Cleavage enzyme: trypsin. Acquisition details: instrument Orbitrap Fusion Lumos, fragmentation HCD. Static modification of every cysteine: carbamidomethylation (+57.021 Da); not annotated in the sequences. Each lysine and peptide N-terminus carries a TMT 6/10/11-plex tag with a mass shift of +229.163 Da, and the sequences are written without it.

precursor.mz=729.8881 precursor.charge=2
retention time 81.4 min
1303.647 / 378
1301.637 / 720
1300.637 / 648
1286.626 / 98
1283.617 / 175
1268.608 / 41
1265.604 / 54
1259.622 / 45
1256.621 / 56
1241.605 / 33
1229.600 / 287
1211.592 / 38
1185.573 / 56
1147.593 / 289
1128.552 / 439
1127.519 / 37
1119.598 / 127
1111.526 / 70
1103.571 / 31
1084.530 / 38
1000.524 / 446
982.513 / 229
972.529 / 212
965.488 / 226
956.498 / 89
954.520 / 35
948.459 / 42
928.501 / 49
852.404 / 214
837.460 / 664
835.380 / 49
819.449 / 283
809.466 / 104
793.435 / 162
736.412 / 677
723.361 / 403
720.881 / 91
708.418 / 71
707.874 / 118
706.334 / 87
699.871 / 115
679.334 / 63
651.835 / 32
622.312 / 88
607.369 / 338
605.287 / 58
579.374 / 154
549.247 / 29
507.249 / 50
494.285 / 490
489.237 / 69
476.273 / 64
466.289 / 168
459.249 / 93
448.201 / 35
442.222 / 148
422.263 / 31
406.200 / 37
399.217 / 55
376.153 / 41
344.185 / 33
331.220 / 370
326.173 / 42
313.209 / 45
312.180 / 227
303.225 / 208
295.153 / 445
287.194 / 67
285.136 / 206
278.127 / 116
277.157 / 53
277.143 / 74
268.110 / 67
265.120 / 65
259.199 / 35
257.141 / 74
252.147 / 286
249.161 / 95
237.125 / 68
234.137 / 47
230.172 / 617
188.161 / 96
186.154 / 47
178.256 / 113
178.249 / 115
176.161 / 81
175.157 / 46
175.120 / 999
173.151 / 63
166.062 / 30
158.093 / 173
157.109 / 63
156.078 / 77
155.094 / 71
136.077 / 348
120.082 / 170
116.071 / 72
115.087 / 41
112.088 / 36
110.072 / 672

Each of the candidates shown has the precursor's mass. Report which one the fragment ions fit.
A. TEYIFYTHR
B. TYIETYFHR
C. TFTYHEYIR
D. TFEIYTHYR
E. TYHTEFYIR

B, that is, TYIETYFHR. b and y ions matched: 7 for A, 15 for B, 3 for C, 3 for D and 5 for E.

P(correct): 0.99
Labelled peaks:
ion	m/z
imm H	110.072
imm R-NH3	112.088
imm F	120.082
imm Y	136.077
y1-H2O	157.109
y1-NH3	158.093
y1	175.120
tag ion	230.172
int(TY-CO)	237.125
int(YI-CO)	249.161
int(FH-CO)	257.141
int(TY)	265.120
int(YI)	277.157
int(FH)	285.136
y2-NH3	295.153
a1	303.225
y2	312.180
int(IET-H2O)	326.173
b1	331.220
int(IET)	344.185
int(YIE)	406.200
y3-NH3	442.222
int(YFH)	448.201
y3	459.249
a2	466.289
b2-H2O	476.273
b2	494.285
int(YIET)	507.249
int(TYFH)	549.247
a3	579.374
y4-NH3	605.287
b3	607.369
y4	622.312
y5-NH3	706.334
a4	708.418
precursor-H2O++	720.881
y5	723.361
b4	736.412
a5	809.466
b5-H2O	819.449
y6-NH3	835.380
b5	837.460
y6	852.404
y7-NH3	948.459
y7	965.488
a6	972.529
b6-H2O	982.513
b6	1000.524
y8-NH3	1111.526
a7	1119.598
y8	1128.552
b7	1147.593